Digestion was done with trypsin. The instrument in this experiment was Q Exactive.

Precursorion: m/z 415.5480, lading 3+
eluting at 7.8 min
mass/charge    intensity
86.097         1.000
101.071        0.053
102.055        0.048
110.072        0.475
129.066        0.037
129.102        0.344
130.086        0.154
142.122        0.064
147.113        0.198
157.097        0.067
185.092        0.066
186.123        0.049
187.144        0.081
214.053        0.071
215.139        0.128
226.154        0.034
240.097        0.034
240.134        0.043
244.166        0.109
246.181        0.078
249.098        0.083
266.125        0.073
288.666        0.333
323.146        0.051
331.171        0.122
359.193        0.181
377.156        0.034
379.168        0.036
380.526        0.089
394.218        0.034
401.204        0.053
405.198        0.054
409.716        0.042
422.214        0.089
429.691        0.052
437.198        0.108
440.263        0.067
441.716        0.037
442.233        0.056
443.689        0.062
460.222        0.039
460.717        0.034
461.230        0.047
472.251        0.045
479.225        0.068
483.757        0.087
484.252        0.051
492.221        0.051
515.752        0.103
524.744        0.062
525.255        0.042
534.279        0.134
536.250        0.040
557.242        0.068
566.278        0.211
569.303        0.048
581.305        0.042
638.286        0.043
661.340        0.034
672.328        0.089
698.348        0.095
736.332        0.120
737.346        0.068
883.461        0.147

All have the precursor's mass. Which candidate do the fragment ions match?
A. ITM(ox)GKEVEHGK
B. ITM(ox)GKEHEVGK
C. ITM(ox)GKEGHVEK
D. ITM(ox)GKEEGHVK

Answer: D

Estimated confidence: 99%
Fragment assignments: imm. L/I 86.097, imm. E 102.055, imm. H 110.072, y1-18 129.102, y1-17 130.086, y1 147.113, int(GK) 186.123, a2 187.144, b2 215.139, y2 246.181, prec-64^3 394.218, y4 440.263, y8^2 442.233, y9-64^2 483.757, y9^2 515.752, y10-64^2 534.279, y10^2 566.278, y5 569.303, y6 698.348, y8 883.461